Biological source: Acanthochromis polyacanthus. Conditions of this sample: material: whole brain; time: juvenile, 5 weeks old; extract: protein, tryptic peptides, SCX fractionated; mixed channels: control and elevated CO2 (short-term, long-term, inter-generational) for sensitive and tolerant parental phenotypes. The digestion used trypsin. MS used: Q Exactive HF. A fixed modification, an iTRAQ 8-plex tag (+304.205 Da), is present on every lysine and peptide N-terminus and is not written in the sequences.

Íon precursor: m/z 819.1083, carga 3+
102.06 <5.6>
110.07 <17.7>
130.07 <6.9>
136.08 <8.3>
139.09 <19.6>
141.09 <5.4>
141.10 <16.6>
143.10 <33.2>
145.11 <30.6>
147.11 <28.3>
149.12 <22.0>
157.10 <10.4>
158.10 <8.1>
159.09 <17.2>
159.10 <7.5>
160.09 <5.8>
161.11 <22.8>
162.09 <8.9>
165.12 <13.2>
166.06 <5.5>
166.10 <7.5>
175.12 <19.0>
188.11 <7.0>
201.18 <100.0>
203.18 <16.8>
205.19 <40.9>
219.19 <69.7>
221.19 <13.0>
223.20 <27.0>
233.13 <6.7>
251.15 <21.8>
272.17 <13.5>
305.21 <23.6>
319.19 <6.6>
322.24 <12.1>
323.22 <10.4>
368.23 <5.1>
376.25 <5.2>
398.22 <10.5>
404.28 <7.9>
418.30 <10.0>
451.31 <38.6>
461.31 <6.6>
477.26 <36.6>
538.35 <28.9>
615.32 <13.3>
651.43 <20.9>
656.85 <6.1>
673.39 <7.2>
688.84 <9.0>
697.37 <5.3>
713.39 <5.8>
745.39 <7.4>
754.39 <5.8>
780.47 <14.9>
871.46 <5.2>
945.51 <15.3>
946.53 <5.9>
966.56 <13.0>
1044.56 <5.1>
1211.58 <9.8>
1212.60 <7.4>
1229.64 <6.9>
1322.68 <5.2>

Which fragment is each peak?
mz,ion
451.31,y(1)
477.26,b(2)
538.35,y(2)
305.21,cleaved tag
651.43,y(3)
159.09,imm W
945.51,y(13)-H2O 2+
780.47,y(4)
615.32,b(9) 2+
966.56,y(5)
688.84,b(10) 2+
745.39,b(11) 2+
1212.60,b(9)-NH3
1229.64,b(9)
102.06,imm E

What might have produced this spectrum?
  GDARPAEIDM[Oxidation]IWELSK (prob. 0.99)

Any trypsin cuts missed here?
No missed cleavages.

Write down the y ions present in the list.
y1, y2, y3, y4 and y5.